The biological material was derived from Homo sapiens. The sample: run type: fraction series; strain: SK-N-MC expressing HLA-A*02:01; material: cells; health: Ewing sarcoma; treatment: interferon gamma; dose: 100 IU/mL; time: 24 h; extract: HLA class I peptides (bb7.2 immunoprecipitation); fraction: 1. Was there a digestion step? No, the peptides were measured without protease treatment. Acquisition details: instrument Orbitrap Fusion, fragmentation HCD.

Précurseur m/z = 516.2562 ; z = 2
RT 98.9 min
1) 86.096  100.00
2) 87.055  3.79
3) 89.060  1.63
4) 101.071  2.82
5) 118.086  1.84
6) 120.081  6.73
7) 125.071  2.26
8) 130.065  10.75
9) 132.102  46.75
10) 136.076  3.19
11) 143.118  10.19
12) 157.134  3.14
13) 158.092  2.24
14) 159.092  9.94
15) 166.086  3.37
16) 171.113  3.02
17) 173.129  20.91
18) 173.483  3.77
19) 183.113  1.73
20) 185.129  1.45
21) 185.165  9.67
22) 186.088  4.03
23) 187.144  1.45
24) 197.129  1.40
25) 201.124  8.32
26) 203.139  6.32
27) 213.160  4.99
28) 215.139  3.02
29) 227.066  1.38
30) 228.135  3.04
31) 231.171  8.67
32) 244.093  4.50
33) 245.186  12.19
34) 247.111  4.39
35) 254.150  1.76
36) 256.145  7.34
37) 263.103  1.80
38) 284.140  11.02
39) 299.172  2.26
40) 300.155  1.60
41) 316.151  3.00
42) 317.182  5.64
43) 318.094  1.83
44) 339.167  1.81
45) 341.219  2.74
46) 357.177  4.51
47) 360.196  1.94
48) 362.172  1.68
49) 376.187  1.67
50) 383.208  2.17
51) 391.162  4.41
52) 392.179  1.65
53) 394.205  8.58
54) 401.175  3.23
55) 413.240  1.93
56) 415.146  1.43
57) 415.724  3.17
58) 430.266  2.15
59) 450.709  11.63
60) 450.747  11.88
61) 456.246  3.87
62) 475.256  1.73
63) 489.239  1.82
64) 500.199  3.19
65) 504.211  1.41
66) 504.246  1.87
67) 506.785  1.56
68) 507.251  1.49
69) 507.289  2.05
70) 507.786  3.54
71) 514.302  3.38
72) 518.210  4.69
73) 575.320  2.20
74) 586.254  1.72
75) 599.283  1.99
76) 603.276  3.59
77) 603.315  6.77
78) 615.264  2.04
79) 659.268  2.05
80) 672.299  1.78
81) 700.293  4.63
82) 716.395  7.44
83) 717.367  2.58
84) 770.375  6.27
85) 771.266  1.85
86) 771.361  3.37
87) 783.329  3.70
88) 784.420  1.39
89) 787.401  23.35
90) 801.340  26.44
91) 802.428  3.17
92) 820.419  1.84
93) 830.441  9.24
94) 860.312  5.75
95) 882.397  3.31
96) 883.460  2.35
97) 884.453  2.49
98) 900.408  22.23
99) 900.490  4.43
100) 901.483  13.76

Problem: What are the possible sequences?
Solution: {"SLDSDPWVL": "99%"}

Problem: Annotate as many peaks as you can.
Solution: immonium L/I (86.096) | y1+ (132.102) | b7+ (801.340) | b8+ (900.408) | a2+ (173.129) | internal PW (284.140) | immonium W (159.092) | y2+ (231.171) | b2+ (201.124) | internal PW-CO (256.145) | b5+ (518.210) | b7-H2O+ (783.329) | y4+ (514.302) | b8-H2O+ (882.397) | b5-H2O+ (500.199) | b3+ (316.151) | internal PWV (383.208) | b6+ (615.264) | internal DSD (318.094) | b2-H2O+ (183.113) | precursor-H2O++ (507.251) | internal DSDP (415.146)
Probably co-isolated: VIQDFINAL/2 at m/z 516.79, with y2+ (203.139) | b2+ (213.160) | y3+ (317.182) | b3+ (341.219) | y4+ (430.266) | b4+ (456.246) | b5+ (603.315) | b6+ (716.395) | y7+ (820.419) | b7+ (830.441) | b8+ (901.483)